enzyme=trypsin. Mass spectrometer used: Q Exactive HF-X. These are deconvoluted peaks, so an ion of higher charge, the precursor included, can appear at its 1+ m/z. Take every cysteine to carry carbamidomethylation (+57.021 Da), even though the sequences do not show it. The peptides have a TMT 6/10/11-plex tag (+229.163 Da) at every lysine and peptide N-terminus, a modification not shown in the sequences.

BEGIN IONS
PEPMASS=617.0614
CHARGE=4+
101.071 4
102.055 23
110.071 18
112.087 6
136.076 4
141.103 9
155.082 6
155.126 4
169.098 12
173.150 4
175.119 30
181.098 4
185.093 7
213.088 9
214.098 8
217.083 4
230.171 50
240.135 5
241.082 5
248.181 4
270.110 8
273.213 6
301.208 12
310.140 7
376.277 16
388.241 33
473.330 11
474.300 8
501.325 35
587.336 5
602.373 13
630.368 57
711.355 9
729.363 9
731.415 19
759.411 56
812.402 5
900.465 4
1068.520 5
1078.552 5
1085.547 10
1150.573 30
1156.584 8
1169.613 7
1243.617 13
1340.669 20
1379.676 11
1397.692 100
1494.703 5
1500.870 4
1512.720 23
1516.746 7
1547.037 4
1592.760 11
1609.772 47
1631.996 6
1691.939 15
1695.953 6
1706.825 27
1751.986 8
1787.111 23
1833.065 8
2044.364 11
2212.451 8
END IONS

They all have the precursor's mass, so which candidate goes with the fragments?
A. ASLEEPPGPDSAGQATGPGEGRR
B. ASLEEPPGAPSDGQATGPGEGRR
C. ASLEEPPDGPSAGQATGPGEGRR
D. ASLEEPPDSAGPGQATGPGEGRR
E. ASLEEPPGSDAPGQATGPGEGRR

C, sequence ASLEEPPDGPSAGQATGPGEGRR. The b and y ion matches total 13 for A, 11 for B, 15 for C, 12 for D and 11 for E.

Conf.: 99%
Fragment matches: {"101.071": "immonium Q", "102.055": "immonium E", "112.087": "immonium R-NH3", "155.082": "int. GP", "175.119": "y1", "185.093": "int. PS", "213.088": "int. PD", "230.171": "tag ion", "270.110": "int. PDG", "273.213": "a1", "301.208": "b1", "310.140": "int. PPD", "388.241": "b2", "473.330": "a3", "501.325": "b3", "602.373": "a4", "630.368": "b4", "711.355": "y7-NH3", "731.415": "a5", "759.411": "b5", "812.402": "y8-NH3", "900.465": "y9", "1068.520": "y11-NH3", "1085.547": "y11", "1156.584": "y12", "1243.617": "y13", "1340.669": "y14", "1379.676": "y15-H2O", "1397.692": "y15", "1494.703": "y16-H2O", "1512.720": "y16", "1609.772": "y17", "1706.825": "y18"}